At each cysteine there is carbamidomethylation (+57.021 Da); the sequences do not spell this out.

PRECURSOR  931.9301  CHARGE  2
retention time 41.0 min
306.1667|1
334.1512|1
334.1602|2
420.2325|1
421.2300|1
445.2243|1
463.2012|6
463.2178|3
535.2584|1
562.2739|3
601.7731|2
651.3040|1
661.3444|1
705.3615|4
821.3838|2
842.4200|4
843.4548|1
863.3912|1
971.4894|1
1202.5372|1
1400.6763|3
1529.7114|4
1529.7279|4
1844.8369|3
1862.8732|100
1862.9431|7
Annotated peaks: 420.2325 y4, 535.2584 y5, 705.3615 y7, 842.4200 y8, 1202.5372 y11, 601.7731 y11++, 651.3040 y12++, 1400.6763 y13, 1529.7114 y14, 334.1602 b2, 463.2012 b3, 562.2739 b4, 661.3444 b5, 821.3838 b6, 306.1667 a2, 1862.8732 precursor
Likeliest peptide: FWEVVCAEHGIDSTGR
Estimated confidence: strong, 90%
Theoretical neutral mass: 1861.8417 Da
Precursor error: +2.1 ppm
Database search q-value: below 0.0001
Protein: Tubulin beta-8 chain (TUBB8, P29516)
Protein positions: 20-35
Taxon: Arabidopsis thaliana
Observed mass: 1861.846 Da

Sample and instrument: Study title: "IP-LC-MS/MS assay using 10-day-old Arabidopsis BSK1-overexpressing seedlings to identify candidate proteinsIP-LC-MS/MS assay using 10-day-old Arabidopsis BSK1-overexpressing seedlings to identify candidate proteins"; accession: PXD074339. The analysed material came from Arabidopsis thaliana. The proteins had been digested by trypsin. Note that the data were acquired on timsTOF Pro with CID fragmentation.